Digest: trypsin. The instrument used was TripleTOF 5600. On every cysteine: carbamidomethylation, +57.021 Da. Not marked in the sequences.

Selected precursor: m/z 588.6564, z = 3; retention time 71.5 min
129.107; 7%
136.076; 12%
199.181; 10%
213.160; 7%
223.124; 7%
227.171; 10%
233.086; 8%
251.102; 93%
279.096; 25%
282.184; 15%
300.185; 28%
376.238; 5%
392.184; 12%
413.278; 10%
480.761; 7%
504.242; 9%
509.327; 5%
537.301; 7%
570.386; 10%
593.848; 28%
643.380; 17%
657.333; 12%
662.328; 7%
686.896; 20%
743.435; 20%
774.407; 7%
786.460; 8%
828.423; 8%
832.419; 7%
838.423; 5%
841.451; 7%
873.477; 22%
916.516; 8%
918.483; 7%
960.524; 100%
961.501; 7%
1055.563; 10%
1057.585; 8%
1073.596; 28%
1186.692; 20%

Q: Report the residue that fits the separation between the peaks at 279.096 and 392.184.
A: The match is leucine or isoleucine (L/I): gap 113.088, residue mass 113.084.

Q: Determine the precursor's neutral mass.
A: 1762.947 Da, where the mass equals 3 times (m/z − 1.00728).

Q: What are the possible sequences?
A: DYLSVLLSSSERPAVK
Reliability: very high

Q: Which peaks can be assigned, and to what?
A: y7+ = 786.460, y8+ = 873.477, y9+ = 960.524, y9++ = 480.761, y10+ = 1073.596, y10++ = 537.301, y11+ = 1186.692, y11++ = 593.848, y12++ = 643.380, y13++ = 686.896, y14++ = 743.435, b2+ = 279.096, b3+ = 392.184, a2+ = 251.102, int(VL) = 213.160, int(LSVL) = 413.278, Y immonium = 136.076

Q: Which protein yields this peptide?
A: Inositol polyphosphate 1-phosphatase (inpp1, A0A8C1L4T5), residues 253 to 268 (shared; other genes: 2).